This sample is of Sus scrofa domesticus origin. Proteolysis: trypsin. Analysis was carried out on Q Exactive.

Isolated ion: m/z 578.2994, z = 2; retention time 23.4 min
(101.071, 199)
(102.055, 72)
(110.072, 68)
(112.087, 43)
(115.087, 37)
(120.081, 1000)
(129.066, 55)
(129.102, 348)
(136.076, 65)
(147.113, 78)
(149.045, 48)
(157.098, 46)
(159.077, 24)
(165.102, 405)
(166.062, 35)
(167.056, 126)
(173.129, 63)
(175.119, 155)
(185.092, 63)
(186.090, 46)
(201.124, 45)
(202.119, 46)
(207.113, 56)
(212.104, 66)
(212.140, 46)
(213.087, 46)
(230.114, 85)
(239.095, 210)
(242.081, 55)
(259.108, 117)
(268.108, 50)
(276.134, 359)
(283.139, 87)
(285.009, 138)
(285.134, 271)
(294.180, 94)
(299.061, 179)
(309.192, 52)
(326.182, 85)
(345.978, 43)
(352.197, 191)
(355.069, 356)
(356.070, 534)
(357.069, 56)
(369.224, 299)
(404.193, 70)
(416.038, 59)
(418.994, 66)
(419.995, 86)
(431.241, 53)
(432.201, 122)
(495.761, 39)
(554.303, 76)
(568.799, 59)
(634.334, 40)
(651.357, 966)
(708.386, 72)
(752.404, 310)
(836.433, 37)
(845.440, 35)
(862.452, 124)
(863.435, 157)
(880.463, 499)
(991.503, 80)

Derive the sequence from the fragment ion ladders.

In neutral form, the 2+ precursor at m/z 578.2994 has a mass of 1154.584 Da.

y-ion ladder, read starting at the C-terminus, from H2O plus a proton (19.018):
y1 175.119: +156.101 = R
y3 369.224: +194.105 = tentatively P + P
y5 554.303: +185.079 = tentatively A + N, or G + Q, order unknown
y6 651.357: +97.054 = P
y7 752.404: +101.047 = T
y8 880.463: +128.059 = Q
Step from the last y ion to MH+: 275.13 = tentatively F + Q, or K + M(+15.99), order unknown

The b series is read from the N-terminus and starts from a proton (1.007):
b2 276.134: +275.127 = tentatively F + Q, or K + M(+15.99), order unknown
b3 404.193: +128.059 = Q

Together the steps give {275.127}QTP{185.079}{194.105}R, with each open stretch written as its mass.

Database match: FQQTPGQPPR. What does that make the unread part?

- FQ: calculated 275.127, observed 275.127
- GQ: calculated 185.080, observed 185.079
- PP: calculated 194.106, observed 194.105
Calculated mass 1154.583 Da; observed 1154.584 Da.

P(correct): 99%
Fragment annotation: immonium Q = 101.07, immonium R-NH3 = 112.09, immonium F = 120.08, y1 = 175.12, int. QT-CO = 202.12, int. QT-H2O = 212.10, int. QT = 230.11, b2-NH3 = 259.11, b2 = 276.13, int. PGQ = 283.14, y6++ = 326.18, y3-NH3 = 352.20, y3 = 369.22, b3 = 404.19, y9-H2O++ = 495.76, y5 = 554.30, y6-NH3 = 634.33, y6 = 651.36, y7 = 752.40, y8-H2O = 862.45, y8-NH3 = 863.44, y8 = 880.46, y9-NH3 = 991.50